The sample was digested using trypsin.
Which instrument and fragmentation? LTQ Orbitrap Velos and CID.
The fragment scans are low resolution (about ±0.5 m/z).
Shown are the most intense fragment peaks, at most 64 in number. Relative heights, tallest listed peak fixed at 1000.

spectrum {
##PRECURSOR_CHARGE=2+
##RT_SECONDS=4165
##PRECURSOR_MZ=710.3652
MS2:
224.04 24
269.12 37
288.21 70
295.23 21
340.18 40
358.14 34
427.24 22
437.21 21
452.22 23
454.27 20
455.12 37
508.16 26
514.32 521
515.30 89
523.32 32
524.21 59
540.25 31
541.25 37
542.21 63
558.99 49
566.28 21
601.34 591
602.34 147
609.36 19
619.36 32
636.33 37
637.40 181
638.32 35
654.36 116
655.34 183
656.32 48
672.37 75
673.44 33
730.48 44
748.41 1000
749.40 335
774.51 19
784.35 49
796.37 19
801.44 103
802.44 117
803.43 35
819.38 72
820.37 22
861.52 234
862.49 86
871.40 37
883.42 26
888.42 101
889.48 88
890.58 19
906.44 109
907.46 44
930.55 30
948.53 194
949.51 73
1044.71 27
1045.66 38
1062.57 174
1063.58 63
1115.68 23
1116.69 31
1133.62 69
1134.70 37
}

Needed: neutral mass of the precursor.
Mass (neutral) 1418.716 Da, computed as (m/z − 1.00728) × 2.

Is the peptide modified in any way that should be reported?
Negative.

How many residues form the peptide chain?
Residues: 14.

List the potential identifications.
GASAANSIFSPEIR 0.99

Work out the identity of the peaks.
y6 = 748.41 | y5 = 601.34 | y4 = 514.32 | y6 13C = 749.40 | y7 = 861.52 | y8 = 948.53 | b8-NH3 = 655.34 | y12-H2O²⁺ = 637.40 | y9 = 1062.57 | y5 13C = 602.34 | b9-NH3 = 802.44 | b8-H2O = 654.36 | b10 = 906.44 | b9-H2O = 801.44 | b10-H2O = 888.42 | y4 13C = 515.30 | y7 13C = 862.49 | b8 = 672.37 | y8 13C = 949.51 | b9 = 819.38 | y2 = 288.21 | y10 = 1133.62 | b7-NH3 = 542.21 | y9 13C = 1063.58 | b8-NH3 13C = 656.32 | b10 13C = 907.46 | y6-H2O = 730.48 | b5-H2O = 340.18 | b6-NH3 = 455.12 | b4-H2O = 269.12 | b7-H2O = 541.25 | y10 13C = 1134.70 | b9-NH3 13C = 803.43 | b5 = 358.14 | b8 13C = 673.44 | y8-H2O = 930.55 | b9 13C = 820.37 | b6-H2O = 454.27

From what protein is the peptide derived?
P110 membrane protein (p110, Q600G1, Mesomycoplasma hyopneumoniae), residues 736 to 749.